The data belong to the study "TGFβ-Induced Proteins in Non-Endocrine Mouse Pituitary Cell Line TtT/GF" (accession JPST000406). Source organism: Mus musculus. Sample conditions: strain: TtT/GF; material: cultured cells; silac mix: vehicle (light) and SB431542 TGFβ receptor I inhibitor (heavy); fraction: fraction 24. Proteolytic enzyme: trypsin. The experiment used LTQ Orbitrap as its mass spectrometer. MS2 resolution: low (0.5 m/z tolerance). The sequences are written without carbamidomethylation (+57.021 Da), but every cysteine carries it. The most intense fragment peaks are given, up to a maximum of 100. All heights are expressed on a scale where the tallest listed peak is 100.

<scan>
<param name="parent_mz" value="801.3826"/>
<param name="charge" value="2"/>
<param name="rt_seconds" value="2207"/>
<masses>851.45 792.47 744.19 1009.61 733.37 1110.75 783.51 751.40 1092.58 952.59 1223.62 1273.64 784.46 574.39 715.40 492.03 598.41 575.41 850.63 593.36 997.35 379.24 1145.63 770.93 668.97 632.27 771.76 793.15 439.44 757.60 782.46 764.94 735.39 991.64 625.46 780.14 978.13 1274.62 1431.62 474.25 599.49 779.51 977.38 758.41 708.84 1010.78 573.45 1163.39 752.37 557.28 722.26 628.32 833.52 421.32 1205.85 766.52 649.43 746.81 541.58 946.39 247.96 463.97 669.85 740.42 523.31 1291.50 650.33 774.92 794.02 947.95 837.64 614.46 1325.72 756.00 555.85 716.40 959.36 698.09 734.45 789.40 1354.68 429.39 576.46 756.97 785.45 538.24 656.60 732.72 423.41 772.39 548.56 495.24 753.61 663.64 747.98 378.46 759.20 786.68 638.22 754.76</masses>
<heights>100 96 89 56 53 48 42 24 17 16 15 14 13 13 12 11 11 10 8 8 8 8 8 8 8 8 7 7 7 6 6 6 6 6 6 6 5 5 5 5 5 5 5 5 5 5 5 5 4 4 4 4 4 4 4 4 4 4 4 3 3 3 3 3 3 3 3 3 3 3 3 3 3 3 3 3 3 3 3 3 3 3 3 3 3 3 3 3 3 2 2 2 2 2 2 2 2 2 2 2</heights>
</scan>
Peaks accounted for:
y4	439.44
y6 +SV	625.46
y8 +PE	851.45
y9 +T	952.59
y10 +G	1009.61
y11 +T	1110.75
y12 +L	1223.62
y13 +M	1354.68
b3 +SCM	379.24
b4 +L	492.03
b5 +T	593.36
b7 +GT	751.40
b9 +PE	977.38
b12 +SVQ	1291.50
y4-H2O	421.32
y8-H2O	833.52
y10-H2O	991.64
y11-H2O	1092.58
b4-H2O	474.25
b6-H2O	632.27
b7-H2O	733.37
b11-H2O	1145.63
b12-H2O	1273.64
b14-H2O	1431.62
prec-H2O++	792.47
b7-H2O 13C	734.45
b7 13C	752.37
y10 13C	1010.78
Candidates, best first:
  SCMLTGTPESVQSAK[Label:13C(6)] (confident, 99%)
PTMs: a heavy SILAC label on K15 | Molecular formula: C58[13C]6H110N18O25S2 | Monoisotopic mass: 1600.7532 Da | Share of listed intensity explained: 55% | Protein match: Far upstream element-binding protein 1 (Fubp1, Q91WJ8) | Residues: 143-157 | Organism: Mus musculus | Observed mass: 1600.751 Da | Residues the ladder does not order: S1-C2, P8-E9, S10-V11, S13-K15